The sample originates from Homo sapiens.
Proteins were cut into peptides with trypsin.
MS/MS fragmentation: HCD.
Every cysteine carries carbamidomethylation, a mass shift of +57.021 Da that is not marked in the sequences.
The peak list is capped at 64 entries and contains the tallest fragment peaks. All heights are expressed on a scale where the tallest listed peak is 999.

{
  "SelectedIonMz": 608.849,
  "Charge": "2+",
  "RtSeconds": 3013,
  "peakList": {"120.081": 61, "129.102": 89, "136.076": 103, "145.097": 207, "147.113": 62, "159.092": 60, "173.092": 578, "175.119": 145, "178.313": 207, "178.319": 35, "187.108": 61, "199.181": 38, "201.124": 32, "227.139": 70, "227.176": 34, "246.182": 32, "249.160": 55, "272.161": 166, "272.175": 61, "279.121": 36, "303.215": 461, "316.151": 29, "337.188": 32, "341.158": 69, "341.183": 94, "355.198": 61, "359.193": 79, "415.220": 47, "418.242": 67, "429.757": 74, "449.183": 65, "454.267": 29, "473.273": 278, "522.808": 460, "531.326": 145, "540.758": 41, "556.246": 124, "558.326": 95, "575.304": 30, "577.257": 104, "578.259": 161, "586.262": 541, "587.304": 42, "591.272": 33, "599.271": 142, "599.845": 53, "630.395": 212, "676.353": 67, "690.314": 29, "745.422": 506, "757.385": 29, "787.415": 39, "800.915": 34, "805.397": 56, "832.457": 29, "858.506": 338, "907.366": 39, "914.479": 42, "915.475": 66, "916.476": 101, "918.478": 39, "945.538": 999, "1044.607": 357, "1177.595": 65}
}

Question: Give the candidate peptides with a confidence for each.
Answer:
  TAVSLDVLDKR, 99%

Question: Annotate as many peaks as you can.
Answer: 175.119 y(1), 303.215 y(2), 418.242 y(3), 531.326 y(4), 630.395 y(5), 745.422 y(6), 858.506 y(7), 429.757 y(7)^2, 945.538 y(8), 473.273 y(8)^2, 1044.607 y(9), 522.808 y(9)^2, 558.326 y(10)^2, 173.092 b(2), 272.161 b(3), 359.193 b(4), 587.304 b(6), 914.479 b(9), 341.183 b(4)-18, 454.267 b(5)-18, 145.097 a(2), 599.845 p-18^2, 187.108 int. VS, 201.124 int. SL, 316.151 int. SLD, 415.220 int. VSLD

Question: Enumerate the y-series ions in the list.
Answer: y1, y2, y3, y4, y5, y6, y7, y8, y9 and y10.